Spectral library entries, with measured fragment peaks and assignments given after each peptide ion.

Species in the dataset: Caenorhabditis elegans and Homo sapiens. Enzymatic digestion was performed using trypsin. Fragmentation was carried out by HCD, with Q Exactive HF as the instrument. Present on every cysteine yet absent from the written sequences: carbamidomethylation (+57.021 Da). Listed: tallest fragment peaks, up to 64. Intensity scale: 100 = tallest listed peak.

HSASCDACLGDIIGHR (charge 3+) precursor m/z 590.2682
129.102 24
130.087 22
133.043 53 Imm-C(cam)
136.076 100
147.113 29
175.119 34 y1
196.144 7
197.128 10
199.108 12
201.123 11
214.156 9
225.098 20 b2
227.103 9
246.127 10
262.139 20
265.118 11
284.111 9
284.171 12
286.139 16 int. LGD
293.113 9
296.135 9 b3
324.120 7
329.616 11 b6^2
337.103 10
342.130 16
365.131 12 b7^2
369.200 46 y3
383.168 11 b4
409.210 18
425.167 16
435.200 10
443.177 26
482.283 40 y4
525.759 14
538.249 9
543.199 9 b5
556.258 9
580.287 12
581.306 60
582.300 11
595.368 32 y5
598.301 12
624.303 18
625.287 10
640.213 8 b6-H2O
645.366 7
655.314 10
658.226 44 b6
680.379 15
710.396 23 y6
711.252 11 b7-H2O
729.243 32
730.264 8
767.416 91 y7
770.337 8
798.285 19
810.414 9
880.502 30 y8
887.495 9
889.295 26 b8
938.476 11
1040.532 13 y9
1041.508 7
1174.420 13 b11
Match confidence: 0.99